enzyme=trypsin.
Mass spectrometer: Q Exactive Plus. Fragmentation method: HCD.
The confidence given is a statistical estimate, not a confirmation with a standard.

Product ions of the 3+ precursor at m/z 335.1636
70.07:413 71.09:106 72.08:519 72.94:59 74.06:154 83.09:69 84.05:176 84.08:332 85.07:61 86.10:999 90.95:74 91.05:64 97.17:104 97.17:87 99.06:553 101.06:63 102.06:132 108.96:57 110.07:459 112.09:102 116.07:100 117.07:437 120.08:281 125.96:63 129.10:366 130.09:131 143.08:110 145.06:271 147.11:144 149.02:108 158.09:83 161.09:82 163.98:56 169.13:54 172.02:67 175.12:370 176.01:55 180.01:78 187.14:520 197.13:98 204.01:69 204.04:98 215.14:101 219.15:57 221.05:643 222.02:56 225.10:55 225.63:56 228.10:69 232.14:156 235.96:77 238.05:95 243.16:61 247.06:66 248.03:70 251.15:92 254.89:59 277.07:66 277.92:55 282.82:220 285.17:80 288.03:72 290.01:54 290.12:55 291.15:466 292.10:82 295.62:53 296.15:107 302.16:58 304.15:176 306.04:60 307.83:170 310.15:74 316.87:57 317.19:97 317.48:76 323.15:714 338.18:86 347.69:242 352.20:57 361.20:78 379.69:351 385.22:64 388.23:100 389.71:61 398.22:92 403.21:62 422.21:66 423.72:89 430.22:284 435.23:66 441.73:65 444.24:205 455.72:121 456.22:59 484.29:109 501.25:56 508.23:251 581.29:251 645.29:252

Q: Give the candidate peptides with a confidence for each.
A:
  GSTIHM(+15.99)WR (confidence 0.99)

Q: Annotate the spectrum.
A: 175.12: y1, 361.20: y2, 508.23: y3, 645.29: y4, 323.15: y4++, 379.69: y5++, 430.22: y6++, 145.06: b2, 158.09: y1-NH3, 444.24: y3-CH4SO, 581.29: y4-CH4SO, 291.15: y4-CH4SO++, 347.69: y5-CH4SO++, 398.22: y6-CH4SO++, 228.10: b3-H2O, 117.07: a2, 352.20: TIH internal, 74.06: imm(T), 86.10: imm(L/I), 110.07: imm(H), 112.09: imm(R-NH3)

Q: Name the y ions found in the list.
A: y1, y2, y3, y4, y5 and y6.

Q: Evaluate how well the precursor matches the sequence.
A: With a calculated m/z of 335.1641, the error comes to -1.6 ppm.